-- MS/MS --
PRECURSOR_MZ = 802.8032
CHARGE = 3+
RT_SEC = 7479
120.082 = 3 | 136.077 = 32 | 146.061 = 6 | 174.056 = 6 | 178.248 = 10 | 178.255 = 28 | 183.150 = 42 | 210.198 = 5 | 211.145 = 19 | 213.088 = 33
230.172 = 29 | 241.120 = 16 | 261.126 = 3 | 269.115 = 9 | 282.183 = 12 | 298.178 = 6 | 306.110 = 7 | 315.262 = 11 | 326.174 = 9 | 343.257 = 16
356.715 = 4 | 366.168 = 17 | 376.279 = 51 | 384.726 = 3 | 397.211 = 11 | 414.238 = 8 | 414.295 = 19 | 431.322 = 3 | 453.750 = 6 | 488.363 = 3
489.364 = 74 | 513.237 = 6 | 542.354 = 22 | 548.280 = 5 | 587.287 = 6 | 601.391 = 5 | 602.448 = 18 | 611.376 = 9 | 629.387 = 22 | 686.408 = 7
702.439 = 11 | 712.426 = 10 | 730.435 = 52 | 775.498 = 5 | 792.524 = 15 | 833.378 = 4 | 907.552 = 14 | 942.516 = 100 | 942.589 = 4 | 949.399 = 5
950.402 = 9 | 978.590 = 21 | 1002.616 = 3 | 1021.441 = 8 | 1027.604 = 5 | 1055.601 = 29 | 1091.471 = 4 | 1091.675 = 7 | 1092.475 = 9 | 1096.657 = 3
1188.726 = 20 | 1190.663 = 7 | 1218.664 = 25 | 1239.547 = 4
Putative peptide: [+229.1629]-IAQSTPDIYPIADW[+3.9949]ILK[+229.1629]
ID confidence: 0.90
Mods: a TMT 6/10/11-plex tag on the N-terminus, oxidation to kynurenine on W14 and a TMT 6/10/11-plex tag on K17
Mass error: +11.0 ppm
Backbone bonds with an ion: 15 of 16
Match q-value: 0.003
From protein: Diguanylate cyclase and metal dependent phosphohydrolase (Dhaf_4565, B8FWR8)
Species: Desulfitobacterium hafniense
Precursor neutral mass: 2405.388 Da
Order taken from the database: P6-D7
Peak annotations:
| m/z | ion |
|---|---|
| 136.077 | immonium Y |
| 183.150 | internal PI-CO |
| 211.145 | internal PI |
| 213.088 | internal PD |
| 230.172 | tag ion |
| 261.126 | internal YP |
| 282.183 | internal PIA |
| 306.110 | internal DW[+3.9949] |
| 315.262 | a1 |
| 326.174 | internal PDI |
| 343.257 | b1 |
| 376.279 | y1 |
| 397.211 | internal PIAD |
| 414.295 | b2 |
| 489.364 | y2 |
| 542.354 | b3 |
| 587.287 | internal PIADW[+3.9949] |
| 601.391 | a4 |
| 602.448 | y3 |
| 611.376 | b4-H2O |
| 629.387 | b4 |
| 702.439 | a5 |
| 712.426 | b5-H2O |
| 730.435 | b5 |
| 775.498 | y4-NH3 |
| 792.524 | y4 |
| 907.552 | y5 |
| 942.516 | b7 |
| 978.590 | y6 |
| 1027.604 | a8 |
| 1055.601 | b8 |
| 1091.675 | y7 |
| 1188.726 | y8 |
| 1190.663 | a9 |
| 1218.664 | b9 |

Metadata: Organism(s): Desulfitobacterium hafniense DCB-2. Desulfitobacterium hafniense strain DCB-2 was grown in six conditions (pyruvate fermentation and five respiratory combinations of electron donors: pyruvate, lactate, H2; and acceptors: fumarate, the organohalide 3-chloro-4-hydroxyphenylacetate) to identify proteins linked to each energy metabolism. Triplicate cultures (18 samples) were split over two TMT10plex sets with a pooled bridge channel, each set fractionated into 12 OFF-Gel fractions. The sample: strain: DCB-2; material: cells; extract: OFF-Gel peptide fraction; fraction: 01. The proteins had been digested by trypsin. Spectra were acquired by HCD fragmentation; the instrument was Orbitrap Fusion Lumos.